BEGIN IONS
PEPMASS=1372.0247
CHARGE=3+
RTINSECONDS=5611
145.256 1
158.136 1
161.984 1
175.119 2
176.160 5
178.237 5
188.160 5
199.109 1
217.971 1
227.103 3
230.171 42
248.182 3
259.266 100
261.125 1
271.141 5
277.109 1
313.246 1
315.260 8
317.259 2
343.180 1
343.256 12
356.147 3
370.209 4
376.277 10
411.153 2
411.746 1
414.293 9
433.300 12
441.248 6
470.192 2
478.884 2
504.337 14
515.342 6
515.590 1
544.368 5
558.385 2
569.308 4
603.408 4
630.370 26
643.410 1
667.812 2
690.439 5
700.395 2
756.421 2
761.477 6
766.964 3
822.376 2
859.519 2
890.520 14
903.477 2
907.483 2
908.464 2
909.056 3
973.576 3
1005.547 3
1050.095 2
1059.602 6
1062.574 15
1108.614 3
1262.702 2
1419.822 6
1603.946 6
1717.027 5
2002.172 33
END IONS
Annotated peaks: 230.171 whole tag, 356.147 int(PEE), 376.277 y1, 433.300 y2, 470.192 int(PEEN), 504.337 y3, 603.408 y4, 690.439 y5, 761.477 y6, 766.964 y11++, 890.520 y7, 1005.547 y8, 1050.095 y17-NH3++, 1062.574 y9, 1419.822 y10, 1603.946 y12, 1717.027 y13, 2002.172 y16
Top hit: (+229.16)-ATDC(+57.02)GIPEENC(+57.02)FIM(+15.99)DNGEVLALK(+229.16)GDEASVAGK(+229.16) (confidence 0.90)
Precursor mass error: +5.1 ppm
Share of listed intensity explained: 41%
Backbone bonds with an ion: 14 of 31
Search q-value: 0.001

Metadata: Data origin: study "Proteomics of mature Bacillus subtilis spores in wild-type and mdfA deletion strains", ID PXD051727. Sample species: Bacillus subtilis PY79. Sample conditions: strain: PY79; material: mature spores; extract: high pH reversed-phase peptide fraction; fraction: 3. Protease used: trypsin. Instrument: Orbitrap Fusion.